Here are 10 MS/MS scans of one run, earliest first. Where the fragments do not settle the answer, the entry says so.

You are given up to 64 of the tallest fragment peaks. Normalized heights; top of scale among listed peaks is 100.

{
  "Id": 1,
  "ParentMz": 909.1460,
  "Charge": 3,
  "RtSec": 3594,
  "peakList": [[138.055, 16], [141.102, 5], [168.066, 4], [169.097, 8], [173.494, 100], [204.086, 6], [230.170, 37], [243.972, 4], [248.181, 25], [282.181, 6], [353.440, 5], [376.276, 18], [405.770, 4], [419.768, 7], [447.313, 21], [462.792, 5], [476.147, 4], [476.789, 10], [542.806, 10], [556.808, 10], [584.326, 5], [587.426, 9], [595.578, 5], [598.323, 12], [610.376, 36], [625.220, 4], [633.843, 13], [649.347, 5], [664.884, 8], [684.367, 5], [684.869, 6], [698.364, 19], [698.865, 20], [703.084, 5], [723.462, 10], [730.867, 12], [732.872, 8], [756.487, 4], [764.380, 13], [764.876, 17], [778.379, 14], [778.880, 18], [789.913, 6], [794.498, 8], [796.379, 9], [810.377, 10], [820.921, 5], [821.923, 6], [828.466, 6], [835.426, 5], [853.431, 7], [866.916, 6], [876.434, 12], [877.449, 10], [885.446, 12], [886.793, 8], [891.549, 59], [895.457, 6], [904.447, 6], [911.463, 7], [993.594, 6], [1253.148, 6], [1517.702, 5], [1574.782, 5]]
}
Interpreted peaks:
376.276 y1
447.313 y2
610.376 y3
723.462 y4
794.498 y5
891.549 y6
587.426 b1
419.768 b3^2
476.789 b4^2
556.808 b5^2
810.377 b9^2
866.916 b10^2
282.181 int PAI
230.170 cleaved tag
Shortlist:
1. (+229.16)-K(+229.16)HNNC(+57.02)M(+15.99)AEC(+57.02)LTPAIYAK(+229.16) at M+1, probability 99%
PTMs: a TMT 6/10/11-plex tag on the N-terminus, a TMT 6/10/11-plex tag on K1, carbamidomethylation on C5, oxidation on M6, carbamidomethylation on C9 and a TMT 6/10/11-plex tag on K17
Share of listed intensity explained: 32%

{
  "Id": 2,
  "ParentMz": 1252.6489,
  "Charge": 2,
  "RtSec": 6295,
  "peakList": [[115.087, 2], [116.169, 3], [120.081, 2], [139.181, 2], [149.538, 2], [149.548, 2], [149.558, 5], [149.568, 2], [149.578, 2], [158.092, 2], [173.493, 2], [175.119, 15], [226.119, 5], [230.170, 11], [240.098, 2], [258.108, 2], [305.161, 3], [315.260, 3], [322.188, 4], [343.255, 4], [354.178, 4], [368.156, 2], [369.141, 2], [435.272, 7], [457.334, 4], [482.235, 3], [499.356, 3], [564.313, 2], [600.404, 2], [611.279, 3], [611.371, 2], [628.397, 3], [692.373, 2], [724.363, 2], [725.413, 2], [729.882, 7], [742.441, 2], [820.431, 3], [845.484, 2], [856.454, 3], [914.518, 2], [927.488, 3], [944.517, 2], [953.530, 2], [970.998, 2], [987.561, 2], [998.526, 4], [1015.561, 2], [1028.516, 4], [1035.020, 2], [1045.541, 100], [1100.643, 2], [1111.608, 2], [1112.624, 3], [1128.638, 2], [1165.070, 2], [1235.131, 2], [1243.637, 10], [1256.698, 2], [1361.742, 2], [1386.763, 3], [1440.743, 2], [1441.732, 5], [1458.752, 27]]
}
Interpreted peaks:
175.119 y1
322.188 y2
435.272 y3
564.313 y4
692.373 y5
820.431 y6
1045.541 y8
343.255 b1
499.356 b2
628.397 b3
742.441 b4
944.517 b6
1015.561 b7
1128.638 b8
1256.698 b9
1458.752 b11
729.882 b11^2
1035.020 b16^2
158.092 y1-17
305.161 y2-17
1028.516 y8-17
611.371 b3-17
725.413 b4-17
856.454 b5-17
927.488 b6-17
998.526 b7-17
1111.608 b8-17
1440.743 b11-18
1441.732 b11-17
315.260 a1
600.404 a3
987.561 a7
1100.643 a8
1243.637 parent-17^2
226.119 int PQ
240.098 int QE-18
258.108 int QE
354.178 int PQQ
482.235 int PQQQ
611.279 int PQQQE
724.363 int PQQQEL
120.081 imm F
230.170 cleaved tag
Shortlist:
1. (+229.16)-IRENMAALQSDPQQQELFR at M+1, probability 99%
PTMs: a TMT 6/10/11-plex tag on the N-terminus
Share of listed intensity explained: 84%

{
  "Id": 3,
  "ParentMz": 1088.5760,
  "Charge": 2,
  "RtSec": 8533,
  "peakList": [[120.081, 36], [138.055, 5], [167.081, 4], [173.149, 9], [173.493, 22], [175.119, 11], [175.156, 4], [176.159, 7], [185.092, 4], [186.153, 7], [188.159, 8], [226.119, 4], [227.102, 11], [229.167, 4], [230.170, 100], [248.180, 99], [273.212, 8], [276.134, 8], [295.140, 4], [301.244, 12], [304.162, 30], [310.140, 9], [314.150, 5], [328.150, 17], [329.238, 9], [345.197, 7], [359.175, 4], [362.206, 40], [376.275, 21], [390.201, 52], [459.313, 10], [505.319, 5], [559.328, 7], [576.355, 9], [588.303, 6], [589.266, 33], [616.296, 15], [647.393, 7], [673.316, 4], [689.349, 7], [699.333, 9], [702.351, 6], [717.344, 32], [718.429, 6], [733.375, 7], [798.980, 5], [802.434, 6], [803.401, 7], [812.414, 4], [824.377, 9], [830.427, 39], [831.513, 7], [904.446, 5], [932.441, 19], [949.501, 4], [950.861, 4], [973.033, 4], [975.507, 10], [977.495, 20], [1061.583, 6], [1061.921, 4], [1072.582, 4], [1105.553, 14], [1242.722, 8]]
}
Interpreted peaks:
376.275 y1
505.319 y2
576.355 y3
647.393 y4
718.429 y5
831.513 y6
1242.722 y10
345.197 b1
589.266 b3
702.351 b4
803.401 b5
932.441 b6
559.328 y3-17
904.446 a6
230.170 cleaved tag
Shortlist:
1. (+229.16)-DEDITEPQSVLAAAEK(+229.16) at M+2, probability 55%
2. (+229.16)-DEDITEPQ(+0.98)SVLAAAEK(+229.16) at M+1, probability 35%

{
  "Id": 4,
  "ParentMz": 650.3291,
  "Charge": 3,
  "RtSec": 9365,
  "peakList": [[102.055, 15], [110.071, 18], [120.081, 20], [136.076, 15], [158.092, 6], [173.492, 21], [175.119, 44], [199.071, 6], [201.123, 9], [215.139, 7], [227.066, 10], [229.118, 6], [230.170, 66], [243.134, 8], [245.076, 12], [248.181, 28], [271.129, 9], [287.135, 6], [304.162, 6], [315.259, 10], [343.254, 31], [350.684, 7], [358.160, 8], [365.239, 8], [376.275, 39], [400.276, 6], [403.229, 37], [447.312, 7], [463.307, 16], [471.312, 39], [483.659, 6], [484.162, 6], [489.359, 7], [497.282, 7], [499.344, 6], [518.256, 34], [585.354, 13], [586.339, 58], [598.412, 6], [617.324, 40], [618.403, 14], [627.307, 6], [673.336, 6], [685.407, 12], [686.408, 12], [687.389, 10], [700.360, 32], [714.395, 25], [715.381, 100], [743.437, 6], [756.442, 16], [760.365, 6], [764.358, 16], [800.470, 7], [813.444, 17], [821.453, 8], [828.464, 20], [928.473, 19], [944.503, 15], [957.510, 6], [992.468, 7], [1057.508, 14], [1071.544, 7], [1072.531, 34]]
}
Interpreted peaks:
175.119 y1
304.162 y2
403.229 y3
518.256 y4
617.324 y5
764.358 y6
992.468 y8
343.254 b1
471.312 b2
586.339 b3
715.381 b4
828.464 b5
957.510 b6
1072.531 b7
158.092 y1-17
287.135 y2-17
700.360 y6-64
813.444 y7-64
928.473 y8-64
1057.508 y9-64
315.259 a1
687.389 a4
800.470 a5
201.123 int DL-28
215.139 int EI-28
227.066 int N(+0.98)E-18
229.118 int DL
243.134 int EI
245.076 int N(+0.98)E
358.160 int N(+0.98)EI
102.055 imm E
230.170 cleaved tag
Shortlist:
1. (+229.16)-LQN(+0.98)EIEDLM(+15.99)VDVER, probability 98%
PTMs: a TMT 6/10/11-plex tag on the N-terminus, deamidation on N3 and oxidation on M9
Share of listed intensity explained: 66%

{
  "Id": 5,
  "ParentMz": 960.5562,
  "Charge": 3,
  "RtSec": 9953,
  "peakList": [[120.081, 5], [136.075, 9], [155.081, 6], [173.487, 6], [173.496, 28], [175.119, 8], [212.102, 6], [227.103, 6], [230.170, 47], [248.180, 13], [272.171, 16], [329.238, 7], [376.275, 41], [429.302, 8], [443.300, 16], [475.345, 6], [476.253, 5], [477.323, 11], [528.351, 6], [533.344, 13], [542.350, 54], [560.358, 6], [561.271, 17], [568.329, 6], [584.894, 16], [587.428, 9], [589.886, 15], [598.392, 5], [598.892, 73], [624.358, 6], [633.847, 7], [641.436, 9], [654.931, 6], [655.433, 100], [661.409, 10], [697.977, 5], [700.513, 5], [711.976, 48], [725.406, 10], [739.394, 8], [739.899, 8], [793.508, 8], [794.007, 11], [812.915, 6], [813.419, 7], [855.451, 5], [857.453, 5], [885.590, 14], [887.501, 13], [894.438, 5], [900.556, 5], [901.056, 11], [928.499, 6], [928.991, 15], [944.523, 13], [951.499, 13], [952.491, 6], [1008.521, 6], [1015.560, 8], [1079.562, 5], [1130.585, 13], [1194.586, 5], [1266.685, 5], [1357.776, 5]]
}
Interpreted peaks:
376.275 y1
477.323 y2
624.358 y3
725.406 y4
951.499 y6
476.253 y6^2
1008.521 y7
1079.562 y8
1194.586 y9
587.428 b1
700.513 b2
885.590 b4
443.300 b4^2
542.350 b6^2
598.892 b7^2
655.433 b8^2
711.976 b9^2
793.508 b10^2
900.556 b12^2
560.358 y3-64
661.409 y4-64
887.501 y6-64
944.523 y7-64
1015.560 y8-64
1130.585 y9-64
533.344 b6-18^2
589.886 b7-18^2
155.081 int GP
227.103 int PE
136.075 imm Y
230.170 cleaved tag
794.007 b10^2 13C
901.056 b12^2 13C
Shortlist:
1. (+229.16)-K(+229.16)IGQPTLLLYVDAGPETM(+15.99)TK(+229.16) at M+1, probability 99%
PTMs: a TMT 6/10/11-plex tag on the N-terminus, a TMT 6/10/11-plex tag on K1, oxidation on M18 and a TMT 6/10/11-plex tag on K20
Share of listed intensity explained: 70%

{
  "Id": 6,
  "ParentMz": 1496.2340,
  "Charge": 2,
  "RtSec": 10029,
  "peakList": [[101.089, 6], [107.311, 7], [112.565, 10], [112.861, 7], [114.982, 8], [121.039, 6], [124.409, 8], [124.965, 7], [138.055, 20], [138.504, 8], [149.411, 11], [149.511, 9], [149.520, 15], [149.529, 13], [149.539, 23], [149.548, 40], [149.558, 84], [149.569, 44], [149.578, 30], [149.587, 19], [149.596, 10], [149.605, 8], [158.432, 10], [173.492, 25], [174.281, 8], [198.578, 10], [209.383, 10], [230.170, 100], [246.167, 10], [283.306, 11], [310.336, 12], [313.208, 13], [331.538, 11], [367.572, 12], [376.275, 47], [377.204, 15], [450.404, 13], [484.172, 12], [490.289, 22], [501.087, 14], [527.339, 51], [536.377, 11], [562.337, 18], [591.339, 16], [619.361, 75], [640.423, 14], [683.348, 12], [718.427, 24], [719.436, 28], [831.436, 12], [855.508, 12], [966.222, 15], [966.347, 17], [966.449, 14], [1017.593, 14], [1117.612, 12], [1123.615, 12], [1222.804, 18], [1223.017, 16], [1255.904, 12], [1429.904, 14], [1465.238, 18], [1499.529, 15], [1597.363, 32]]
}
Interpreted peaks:
376.275 y1
562.337 y3
619.361 y4
718.427 y5
377.204 b1
490.289 b2
591.339 b3
527.339 b3-64
640.423 b4-64
855.508 b6-64
230.170 cleaved tag
719.436 y5 13C
Shortlist:
1. (+229.16)-M(+15.99)LTISQC(+57.02)SLADDAAYQC(+57.02)VVGGEK(+229.16) at M+1, probability 85%
PTMs: a TMT 6/10/11-plex tag on the N-terminus, oxidation on M1, carbamidomethylation on C7, carbamidomethylation on C17 and a TMT 6/10/11-plex tag on K23
Share of listed intensity explained: 34%

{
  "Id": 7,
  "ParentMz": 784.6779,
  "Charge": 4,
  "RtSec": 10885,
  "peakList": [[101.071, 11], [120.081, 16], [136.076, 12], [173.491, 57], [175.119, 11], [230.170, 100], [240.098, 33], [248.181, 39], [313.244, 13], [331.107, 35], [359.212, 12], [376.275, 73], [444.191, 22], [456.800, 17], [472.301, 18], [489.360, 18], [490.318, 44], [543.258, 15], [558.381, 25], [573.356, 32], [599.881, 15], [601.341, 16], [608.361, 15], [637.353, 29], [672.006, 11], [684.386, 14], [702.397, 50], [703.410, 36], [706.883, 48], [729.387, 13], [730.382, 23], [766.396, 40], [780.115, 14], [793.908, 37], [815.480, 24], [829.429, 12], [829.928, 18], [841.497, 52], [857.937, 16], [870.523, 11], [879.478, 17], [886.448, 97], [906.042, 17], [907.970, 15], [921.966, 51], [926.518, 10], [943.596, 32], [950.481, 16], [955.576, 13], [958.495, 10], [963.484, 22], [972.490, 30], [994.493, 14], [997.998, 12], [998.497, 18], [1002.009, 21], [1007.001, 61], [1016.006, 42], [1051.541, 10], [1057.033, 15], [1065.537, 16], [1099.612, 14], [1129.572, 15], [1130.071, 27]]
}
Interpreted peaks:
376.275 y1
490.318 y2
359.212 b1
472.301 b2
601.341 b3
730.382 b4
729.387 b10^2
793.908 b11^2
829.429 b12^2
857.937 b13^2
886.448 b14^2
955.576 y6-18
101.071 imm Q
230.170 cleaved tag
829.928 b12^2 13C
Shortlist:
1. (+229.16)-ELEELSERLEEAGGVTSTQIELNK(+229.16) at M+3, probability 90%
PTMs: a TMT 6/10/11-plex tag on the N-terminus and a TMT 6/10/11-plex tag on K24
Share of listed intensity explained: 30%

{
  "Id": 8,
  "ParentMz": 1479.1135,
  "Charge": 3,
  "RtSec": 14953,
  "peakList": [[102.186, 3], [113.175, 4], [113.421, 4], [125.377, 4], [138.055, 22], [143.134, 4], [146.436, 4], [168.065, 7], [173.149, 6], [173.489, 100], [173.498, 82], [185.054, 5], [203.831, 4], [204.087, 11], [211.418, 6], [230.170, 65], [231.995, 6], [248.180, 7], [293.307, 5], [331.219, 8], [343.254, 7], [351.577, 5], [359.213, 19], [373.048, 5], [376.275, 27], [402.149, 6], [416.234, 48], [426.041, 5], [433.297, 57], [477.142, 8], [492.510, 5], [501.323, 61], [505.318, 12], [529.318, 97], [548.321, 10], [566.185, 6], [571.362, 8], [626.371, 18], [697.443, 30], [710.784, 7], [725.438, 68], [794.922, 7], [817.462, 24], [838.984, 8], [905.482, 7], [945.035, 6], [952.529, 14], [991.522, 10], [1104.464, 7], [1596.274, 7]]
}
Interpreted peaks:
376.275 y1
433.297 y2
548.321 y3
817.462 y6
991.522 y8
359.213 b1
416.234 b2
529.318 b3
626.371 b4
725.438 b5
838.984 b12^2
331.219 a1
501.323 a3
697.443 a5
230.170 cleaved tag
Shortlist:
1. (+229.16)-EGIPVPPPDTSK(+229.16)PLGPDDAIDALSLDLTC(+57.02)SSPTADGK(+229.16) at M+1, probability 90%
PTMs: a TMT 6/10/11-plex tag on the N-terminus, a TMT 6/10/11-plex tag on K12, carbamidomethylation on C29 and a TMT 6/10/11-plex tag on K37
Share of listed intensity explained: 57%

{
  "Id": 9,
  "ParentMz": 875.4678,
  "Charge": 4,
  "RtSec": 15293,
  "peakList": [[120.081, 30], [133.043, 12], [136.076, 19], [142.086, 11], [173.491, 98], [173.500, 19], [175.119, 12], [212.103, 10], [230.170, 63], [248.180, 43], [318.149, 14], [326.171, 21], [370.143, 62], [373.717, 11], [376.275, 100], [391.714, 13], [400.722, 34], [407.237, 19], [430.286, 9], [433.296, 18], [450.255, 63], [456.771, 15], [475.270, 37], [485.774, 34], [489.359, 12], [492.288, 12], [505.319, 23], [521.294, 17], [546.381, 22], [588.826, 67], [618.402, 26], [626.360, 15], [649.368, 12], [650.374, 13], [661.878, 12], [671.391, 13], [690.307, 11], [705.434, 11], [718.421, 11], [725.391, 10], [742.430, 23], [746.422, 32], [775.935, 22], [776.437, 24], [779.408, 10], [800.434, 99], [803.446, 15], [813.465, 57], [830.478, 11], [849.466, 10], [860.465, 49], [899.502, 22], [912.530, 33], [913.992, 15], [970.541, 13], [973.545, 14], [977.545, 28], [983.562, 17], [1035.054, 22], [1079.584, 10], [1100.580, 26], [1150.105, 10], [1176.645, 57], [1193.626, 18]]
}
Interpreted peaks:
376.275 y1
505.319 y2
618.402 y3
830.478 y5
650.374 y9^2
742.430 y11^2
977.545 y15^2
1035.054 y16^2
1100.580 y17^2
1150.105 y18^2
1193.626 y19^2
475.270 b3
800.434 b6
899.502 b7
970.541 b8
318.149 int SVM
326.171 int PLD
230.170 cleaved tag
Shortlist:
1. (+229.16)-GSTPLDVAAASVMDNNELALALREPDLEK(+229.16) at M+1, probability 99%
PTMs: a TMT 6/10/11-plex tag on the N-terminus and a TMT 6/10/11-plex tag on K29
Share of listed intensity explained: 34%

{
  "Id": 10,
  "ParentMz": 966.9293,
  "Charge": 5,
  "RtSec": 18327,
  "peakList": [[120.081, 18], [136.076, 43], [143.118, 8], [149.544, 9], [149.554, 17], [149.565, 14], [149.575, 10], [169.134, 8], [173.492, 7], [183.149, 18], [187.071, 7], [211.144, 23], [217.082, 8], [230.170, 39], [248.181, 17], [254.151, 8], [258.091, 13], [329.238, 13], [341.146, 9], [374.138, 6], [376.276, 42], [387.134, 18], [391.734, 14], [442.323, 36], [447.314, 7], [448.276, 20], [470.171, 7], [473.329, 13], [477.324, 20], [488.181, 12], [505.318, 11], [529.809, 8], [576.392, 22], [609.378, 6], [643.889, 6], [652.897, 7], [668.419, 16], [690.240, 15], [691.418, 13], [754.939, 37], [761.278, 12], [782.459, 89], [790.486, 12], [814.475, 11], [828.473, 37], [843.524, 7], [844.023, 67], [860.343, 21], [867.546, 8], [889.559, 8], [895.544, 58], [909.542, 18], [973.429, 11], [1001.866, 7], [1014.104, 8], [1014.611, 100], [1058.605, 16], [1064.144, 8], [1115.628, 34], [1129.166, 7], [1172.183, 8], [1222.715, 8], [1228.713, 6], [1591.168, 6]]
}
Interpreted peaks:
376.276 y1
477.324 y2
576.392 y3
691.418 y4
790.486 y5
889.559 y6
844.023 y11^2
909.542 y12^2
1014.611 y14^2
1064.144 y15^2
1172.183 y17^2
329.238 b1
442.323 b2
668.419 b4
782.459 b5
895.544 b6
1058.605 b7
1115.628 b8
1228.713 b9
867.546 a6
183.149 int LP-28
187.071 int GE
211.144 int LP
217.082 int SE
258.091 int PC(+57.02)
341.146 int PEN
387.134 int EPC(+57.02)
488.181 int PC(+57.02)ET
690.240 int PC(+57.02)ETSD
136.076 imm Y
230.170 cleaved tag
Shortlist:
1. (+229.16)-VLPENIYGIGEPC(+57.02)ETSDAVLVSEVPLMPTK(+229.16)LEVVDVTK(+229.16) at M+2, probability 99%
PTMs: a TMT 6/10/11-plex tag on the N-terminus, carbamidomethylation on C13, a TMT 6/10/11-plex tag on K30 and a TMT 6/10/11-plex tag on K38
Share of listed intensity explained: 67%

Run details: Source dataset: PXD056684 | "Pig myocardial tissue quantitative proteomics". The origin of the sample is Sus scrofa domesticus. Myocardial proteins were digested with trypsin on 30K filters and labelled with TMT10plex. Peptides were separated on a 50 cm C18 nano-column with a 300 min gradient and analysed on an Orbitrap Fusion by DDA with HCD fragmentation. Recorded for this sample: strain: Large White; material: myocardial tissue. Enzyme: trypsin. MS2 spectra: HCD, acquired on Orbitrap Fusion.